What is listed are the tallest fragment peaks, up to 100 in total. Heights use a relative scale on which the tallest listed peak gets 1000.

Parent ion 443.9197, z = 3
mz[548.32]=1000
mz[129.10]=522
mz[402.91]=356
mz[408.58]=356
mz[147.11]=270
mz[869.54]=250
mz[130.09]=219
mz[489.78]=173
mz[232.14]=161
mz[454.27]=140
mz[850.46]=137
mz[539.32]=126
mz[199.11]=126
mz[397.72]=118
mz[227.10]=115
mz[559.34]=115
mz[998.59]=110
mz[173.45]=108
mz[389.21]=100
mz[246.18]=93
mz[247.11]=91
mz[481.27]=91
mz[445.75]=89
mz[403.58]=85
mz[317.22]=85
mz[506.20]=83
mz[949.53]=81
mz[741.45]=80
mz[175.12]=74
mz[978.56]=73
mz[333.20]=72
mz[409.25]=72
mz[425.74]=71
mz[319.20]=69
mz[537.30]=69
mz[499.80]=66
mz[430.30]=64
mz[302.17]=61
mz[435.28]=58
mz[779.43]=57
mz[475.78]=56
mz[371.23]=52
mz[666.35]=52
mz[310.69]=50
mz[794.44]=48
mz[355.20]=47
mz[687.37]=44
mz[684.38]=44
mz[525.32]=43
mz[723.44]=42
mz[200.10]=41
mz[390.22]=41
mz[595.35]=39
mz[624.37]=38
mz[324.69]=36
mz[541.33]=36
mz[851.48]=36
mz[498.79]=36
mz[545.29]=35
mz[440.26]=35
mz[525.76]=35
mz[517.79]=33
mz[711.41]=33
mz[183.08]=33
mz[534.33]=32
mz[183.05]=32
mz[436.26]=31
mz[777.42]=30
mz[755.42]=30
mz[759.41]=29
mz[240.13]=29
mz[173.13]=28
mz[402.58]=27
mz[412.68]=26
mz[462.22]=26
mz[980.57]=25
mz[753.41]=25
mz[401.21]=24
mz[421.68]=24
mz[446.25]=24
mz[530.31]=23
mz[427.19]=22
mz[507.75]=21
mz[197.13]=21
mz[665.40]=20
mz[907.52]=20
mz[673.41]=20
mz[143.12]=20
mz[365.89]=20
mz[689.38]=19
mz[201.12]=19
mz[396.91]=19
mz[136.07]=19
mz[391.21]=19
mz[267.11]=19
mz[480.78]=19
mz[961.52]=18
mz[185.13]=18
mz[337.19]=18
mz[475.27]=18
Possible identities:
#1 KPEK(+42.01)VM(+15.99)ELAVK	speculative
#2 K(+42.01)PEKVM(+15.99)ELAVK	speculative
Positional isomers that this scan does not fully resolve.
Measured neutral mass: 1328.737 Da
Fragment annotation, taking the likeliest candidate:
- 129.10: y1-H2O
- 130.09: y1-NH3
- 143.12: K(ac) immonium
- 147.11: y1
- 246.18: y2
- 317.22: y3
- 337.19: b3-H2O
- 355.20: b3
- 430.30: y4
- 541.33: y5-H2O
- 559.34: y5
- 624.37: b5
- 741.45: y7-CH4SO
- 949.53: b8-CH4SO

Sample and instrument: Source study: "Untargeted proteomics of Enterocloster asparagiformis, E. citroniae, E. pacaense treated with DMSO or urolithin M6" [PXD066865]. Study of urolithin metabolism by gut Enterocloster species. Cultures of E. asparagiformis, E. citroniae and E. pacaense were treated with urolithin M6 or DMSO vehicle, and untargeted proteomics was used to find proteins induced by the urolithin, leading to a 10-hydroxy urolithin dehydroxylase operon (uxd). Recorded for this sample: material: cell lysate; treatment: vehicle (DMSO); time: 4 h. Peptides were generated by digestion with trypsin. Instrument used: Orbitrap Fusion.